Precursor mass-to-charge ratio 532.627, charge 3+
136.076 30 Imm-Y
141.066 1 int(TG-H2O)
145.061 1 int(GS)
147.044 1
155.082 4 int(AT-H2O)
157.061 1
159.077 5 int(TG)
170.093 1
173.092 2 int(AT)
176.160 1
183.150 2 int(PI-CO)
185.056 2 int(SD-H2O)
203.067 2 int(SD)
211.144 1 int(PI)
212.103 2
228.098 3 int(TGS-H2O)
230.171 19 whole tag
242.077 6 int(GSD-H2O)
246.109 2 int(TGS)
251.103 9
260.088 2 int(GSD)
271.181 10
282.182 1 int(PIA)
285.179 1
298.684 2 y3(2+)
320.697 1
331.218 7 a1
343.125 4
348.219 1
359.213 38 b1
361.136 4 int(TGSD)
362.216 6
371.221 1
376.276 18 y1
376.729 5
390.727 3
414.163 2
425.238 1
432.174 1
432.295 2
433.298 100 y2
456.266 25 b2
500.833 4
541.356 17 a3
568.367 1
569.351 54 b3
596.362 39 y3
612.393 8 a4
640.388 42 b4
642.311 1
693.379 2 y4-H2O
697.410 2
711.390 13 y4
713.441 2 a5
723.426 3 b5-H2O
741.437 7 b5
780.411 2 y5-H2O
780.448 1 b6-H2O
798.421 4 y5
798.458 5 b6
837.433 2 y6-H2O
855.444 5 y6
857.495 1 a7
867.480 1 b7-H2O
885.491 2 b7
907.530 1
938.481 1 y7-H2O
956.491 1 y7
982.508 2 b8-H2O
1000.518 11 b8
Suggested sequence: [+229.1629]-EPIATGSDYGK[+229.1629], 0.99
Mods: a TMT 6/10/11-plex tag on the N-terminus and a TMT 6/10/11-plex tag on K11 | Explained intensity: 89% | Source protein: Spectrin alpha chain (alpha-Spec, P13395) | Residues: 913-923 | Observed mass: 1594.859 Da | Order not fixed by the main ion series: none

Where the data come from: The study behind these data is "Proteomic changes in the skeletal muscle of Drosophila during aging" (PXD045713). The origin of the sample is Drosophila melanogaster. Digested with trypsin. The spectra come from Orbitrap Fusion, and fragmentation was by HCD.